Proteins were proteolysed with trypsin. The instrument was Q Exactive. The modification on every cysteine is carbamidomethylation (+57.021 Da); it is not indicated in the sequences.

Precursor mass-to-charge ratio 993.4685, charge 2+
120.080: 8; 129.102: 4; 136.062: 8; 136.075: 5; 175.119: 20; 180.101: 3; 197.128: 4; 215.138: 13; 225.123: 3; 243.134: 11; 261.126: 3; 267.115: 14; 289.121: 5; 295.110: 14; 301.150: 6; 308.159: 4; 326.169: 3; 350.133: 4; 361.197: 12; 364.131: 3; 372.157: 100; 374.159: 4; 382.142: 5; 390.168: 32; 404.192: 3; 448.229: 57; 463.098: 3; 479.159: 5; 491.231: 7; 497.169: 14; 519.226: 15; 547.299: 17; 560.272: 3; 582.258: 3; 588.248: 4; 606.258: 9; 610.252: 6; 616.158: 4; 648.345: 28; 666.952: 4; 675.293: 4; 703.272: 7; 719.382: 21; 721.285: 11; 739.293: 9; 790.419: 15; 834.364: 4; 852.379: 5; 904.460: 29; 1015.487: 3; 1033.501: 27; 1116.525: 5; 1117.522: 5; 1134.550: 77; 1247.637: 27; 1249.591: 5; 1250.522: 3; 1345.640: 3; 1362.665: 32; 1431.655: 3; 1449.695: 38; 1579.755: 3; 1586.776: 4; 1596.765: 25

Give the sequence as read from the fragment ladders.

Charge 2+ and m/z 993.4685 put the neutral mass of the precursor at 1984.922 Da.

We read the y series from the C-terminus, starting from water plus a proton (19.018):
y1 175.119: +156.101 = R
y2 361.197: +186.078 = W
y3 448.229: +87.032 = S
y4 547.299: +99.070 = V
y5 648.345: +101.046 = T
y6 719.382: +71.037 = A
y7 790.419: +71.037 = A
y8 904.460: +114.041 = N
y9 1033.501: +129.041 = E
y10 1134.550: +101.049 = T
y11 1247.637: +113.087 = L/I
y12 1362.665: +115.028 = D
y13 1449.695: +87.030 = S
y14 1596.765: +147.070 = F
MH+ exceeds the last y ion by 389.16, corresponding to an unassigned stretch

The b series goes from the N-terminus, and its starting value is a proton (1.007):
b2 243.134: +242.127 = a gap (could be E + L/I, or K + N, in either order)
b3 390.168: +147.034 = M(+15.99)
b? 739.293: +349.125 = a gap (could be W + Y, in either order)
b? 852.379: +113.086 = L/I

The steps fix [gap 242.127]M(ox)FSDLTENAATVSWR, where a mass stands for residues that they leave open. Read L as L or I.

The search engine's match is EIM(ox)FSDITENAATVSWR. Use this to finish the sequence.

242.127 Da is EI, whose residues add up to 242.127.
The whole peptide comes to 1984.920 Da, against 1984.922 measured.

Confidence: very high
Annotated peaks: 120.080 = immonium F; 175.119 = y1; 215.138 = a2; 225.123 = b2-H2O; 243.134 = b2; 261.126 = internal IM(ox); 267.115 = internal M(ox)F-CO; 295.110 = internal M(ox)F; 326.169 = b3-CH4SO; 350.133 = internal FSD; 361.197 = y2; 364.131 = internal M(ox)FS-H2O; 372.157 = b3-H2O; 382.142 = internal M(ox)FS; 390.168 = b3; 448.229 = y3; 497.169 = internal M(ox)FSD; 519.226 = b4-H2O; 547.299 = y4; 560.272 = b5-CH4SO; 606.258 = b5-H2O; 648.345 = y5; 675.293 = b6-CH4SO; 719.382 = y6; 721.285 = b6-H2O; 739.293 = b6; 790.419 = y7; 834.364 = b7-H2O; 852.379 = b7; 904.460 = y8; 1015.487 = y9-H2O; 1033.501 = y9; 1117.522 = y10-NH3; 1134.550 = y10; 1247.637 = y11; 1250.522 = b11-NH3; 1345.640 = y12-NH3; 1362.665 = y12; 1449.695 = y13; 1596.765 = y14